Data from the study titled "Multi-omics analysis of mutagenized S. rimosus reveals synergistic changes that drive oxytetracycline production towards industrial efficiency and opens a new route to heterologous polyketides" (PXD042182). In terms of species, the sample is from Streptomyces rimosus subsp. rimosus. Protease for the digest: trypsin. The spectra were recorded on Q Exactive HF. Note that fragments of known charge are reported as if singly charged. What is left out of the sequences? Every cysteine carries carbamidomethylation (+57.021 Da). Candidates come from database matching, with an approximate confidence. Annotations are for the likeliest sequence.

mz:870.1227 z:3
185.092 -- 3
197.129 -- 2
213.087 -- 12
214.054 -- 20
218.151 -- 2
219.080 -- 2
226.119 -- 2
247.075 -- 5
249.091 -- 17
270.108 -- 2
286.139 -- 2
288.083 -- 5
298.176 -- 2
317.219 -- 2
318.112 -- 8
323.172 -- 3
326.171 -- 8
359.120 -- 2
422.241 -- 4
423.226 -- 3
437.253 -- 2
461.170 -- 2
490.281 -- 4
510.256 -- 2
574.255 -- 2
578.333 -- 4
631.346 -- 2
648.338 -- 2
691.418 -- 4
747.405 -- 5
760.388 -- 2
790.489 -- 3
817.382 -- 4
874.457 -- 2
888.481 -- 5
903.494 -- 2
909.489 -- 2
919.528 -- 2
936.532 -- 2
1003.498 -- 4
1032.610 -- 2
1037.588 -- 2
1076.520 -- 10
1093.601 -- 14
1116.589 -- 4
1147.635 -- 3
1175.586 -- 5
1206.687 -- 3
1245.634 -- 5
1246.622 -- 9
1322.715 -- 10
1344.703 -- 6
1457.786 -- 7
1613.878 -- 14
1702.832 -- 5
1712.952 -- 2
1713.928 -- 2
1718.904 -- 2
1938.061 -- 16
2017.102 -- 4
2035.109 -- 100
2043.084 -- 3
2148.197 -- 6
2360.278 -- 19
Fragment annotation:
218.151  y2 +AK
317.219  y3 +V
631.346  y6 +NAE
760.388  y7 +E
888.481  y8 +K
1003.498  y9 +D
1116.589  y10 +L
1245.634  y11 +E
1344.703  y12 +V
1457.786  y13 +L
1613.878  y15 +GV
1712.952  y16 +V
1938.061  y18 +PQ
2035.109  y19 +P
2148.197  y20 +L
2360.278  y22 +PD
249.091  b2 +TM(+15.99)
461.170  b4 +PD
574.255  b5 +L
2017.102  y19-H2O
185.092  b2-CH4SO
510.256  b5-CH4SO
213.087  PD internal
226.119  PQ internal
323.172  PPQ internal
326.171  PDL internal
422.241  PPQV internal
423.226  PDLP internal
578.333  PPQVGV internal
648.338  PDLPPQ internal
Assignment: TM(+15.99)PDLPPQVGVLVELDKENAEVAK
ID confidence: 99%
Modifications: oxidation on M2; Precursor error: -0.1 ppm; From protein: Elongation factor Ts (tsf, A0ABY3YYW5); Protein positions: 159-182; Organism: Streptomyces rimosus